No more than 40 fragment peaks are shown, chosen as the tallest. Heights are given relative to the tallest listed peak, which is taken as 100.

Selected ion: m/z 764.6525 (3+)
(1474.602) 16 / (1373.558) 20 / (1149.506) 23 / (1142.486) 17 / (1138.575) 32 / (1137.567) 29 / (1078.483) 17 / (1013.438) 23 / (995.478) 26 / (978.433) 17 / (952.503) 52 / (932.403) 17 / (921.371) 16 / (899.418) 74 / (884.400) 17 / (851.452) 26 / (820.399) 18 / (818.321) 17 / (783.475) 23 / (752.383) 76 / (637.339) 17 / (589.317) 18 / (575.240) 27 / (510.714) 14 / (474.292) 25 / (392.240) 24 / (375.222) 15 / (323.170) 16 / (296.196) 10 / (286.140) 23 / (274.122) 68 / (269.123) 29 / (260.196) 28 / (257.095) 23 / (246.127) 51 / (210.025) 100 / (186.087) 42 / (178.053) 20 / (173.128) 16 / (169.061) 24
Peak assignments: 637.339: y5, 884.400: y7 +SC[+57.0215], 1013.438: y8 +E, 1142.486: y9 +E, 1373.558: y11 +C[+57.0215]A, 1474.602: y12 +T, 274.122: b2 +LC[+57.0215], 820.399: y7-CH4SO, 1078.483: y9-CH4SO, 246.127: a2
ID: LC[+57.0215]LGDVC[+57.0215]TC[+57.0215]AEESC[+57.0215]SM[+15.9949]QKK, highly likely
Monoisotopic mass: 2290.9360 Da
Error: -0.2 ppm
Matched intensity: 23%
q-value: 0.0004

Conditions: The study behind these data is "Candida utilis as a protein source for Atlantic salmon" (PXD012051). The sample originates from Salmo salar. Plasma diluted to 40 µg protein, in-solution trypsin digestion, ZipTip C18 cleanup; nanoLC on 50 cm Acclaim PepMap C18 coupled to Q Exactive, DDA top-10 HCD, label-free MS1 quantification with MaxQuant. The sample: material: blood plasma. The protease used was trypsin. What were the spectra measured on? Q Exactive.